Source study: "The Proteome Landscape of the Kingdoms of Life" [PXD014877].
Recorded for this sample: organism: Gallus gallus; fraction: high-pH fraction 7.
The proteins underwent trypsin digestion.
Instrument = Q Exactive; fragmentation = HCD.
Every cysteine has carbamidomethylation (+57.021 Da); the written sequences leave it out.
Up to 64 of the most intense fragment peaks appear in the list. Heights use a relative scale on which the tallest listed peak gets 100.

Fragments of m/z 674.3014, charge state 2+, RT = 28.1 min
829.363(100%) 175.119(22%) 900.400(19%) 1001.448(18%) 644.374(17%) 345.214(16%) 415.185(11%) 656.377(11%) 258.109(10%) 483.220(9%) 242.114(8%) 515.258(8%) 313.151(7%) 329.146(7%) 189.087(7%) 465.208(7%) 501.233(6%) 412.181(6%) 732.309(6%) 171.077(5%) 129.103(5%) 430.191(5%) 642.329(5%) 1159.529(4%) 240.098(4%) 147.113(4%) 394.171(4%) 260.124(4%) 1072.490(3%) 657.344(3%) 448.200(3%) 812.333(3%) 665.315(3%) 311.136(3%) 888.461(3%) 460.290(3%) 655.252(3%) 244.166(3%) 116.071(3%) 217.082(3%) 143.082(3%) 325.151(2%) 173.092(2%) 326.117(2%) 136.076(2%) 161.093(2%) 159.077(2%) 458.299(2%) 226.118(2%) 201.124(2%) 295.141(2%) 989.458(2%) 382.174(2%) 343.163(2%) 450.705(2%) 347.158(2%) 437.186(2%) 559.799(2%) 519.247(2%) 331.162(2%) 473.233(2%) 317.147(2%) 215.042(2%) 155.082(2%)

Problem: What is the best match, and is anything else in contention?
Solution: STSATAPGCPQDR
P(correct): 0.99

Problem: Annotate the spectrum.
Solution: {"155.08": "int(PG)", "159.08": "int(SA)", "161.09": "a2", "171.08": "b2-H2O", "173.09": "int(AT)", "175.12": "y1", "189.09": "b2", "226.12": "int(PQ)", "242.11": "int(TSA-H2O)", "258.11": "b3-H2O", "260.12": "int(TSA)", "329.15": "b4-H2O", "331.16": "int(SATA)", "347.16": "b4", "415.19": "y7++", "430.19": "b5-H2O", "448.20": "b5", "450.71": "y8++", "501.23": "y9++", "515.26": "y4", "519.25": "b6", "655.25": "int(PGCPQD)", "732.31": "y6", "812.33": "y7-NH3", "829.36": "y7", "900.40": "y8", "1001.45": "y9", "1072.49": "y10", "1159.53": "y11"}